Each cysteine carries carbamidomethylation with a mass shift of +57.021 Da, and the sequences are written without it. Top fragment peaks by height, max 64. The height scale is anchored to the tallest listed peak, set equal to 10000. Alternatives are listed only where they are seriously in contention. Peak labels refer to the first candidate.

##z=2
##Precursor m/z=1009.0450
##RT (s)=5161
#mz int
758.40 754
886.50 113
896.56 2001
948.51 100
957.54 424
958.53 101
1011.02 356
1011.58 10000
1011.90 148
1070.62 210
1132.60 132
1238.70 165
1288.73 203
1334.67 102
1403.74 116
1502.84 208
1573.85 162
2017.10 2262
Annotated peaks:
2017.10	parent
758.40	y7
957.54	y9
1070.62	y10
1502.84	y14
1288.73	y12
1573.85	y15
1403.74	y13
886.50	y8
958.53	y18^2
Sequence: TLQTAVDAFLAKPNADTLK
Conf.: good
Close rivals: nothing close
Calculated mass: 2016.0892 Da; Error: -6.8 ppm; Cleavages seen: 9 of 18; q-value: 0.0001; Observed mass: 2016.075 Da; Order not shown by the fragments: L2-T4, A8-F9, P13-K19

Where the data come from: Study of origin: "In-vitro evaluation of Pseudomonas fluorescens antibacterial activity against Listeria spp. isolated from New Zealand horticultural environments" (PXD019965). Organism of origin: Pseudomonas fluorescens. Cultures grown 24 h in BHI broth, pelleted; whole-cell lysates urea-denatured, cysteines alkylated with iodoacetamide, trypsin digested; nanoLC-MS/MS on TripleTOF 6600 with information-dependent acquisition, ProteinPilot search against UniProt P. fluorescens. The sample: material: cells; medium: BHI broth; time: 24 h growth; extract: whole-cell lysate, tryptic digest. For digestion, trypsin was used. Analysis was carried out on TripleTOF 6600.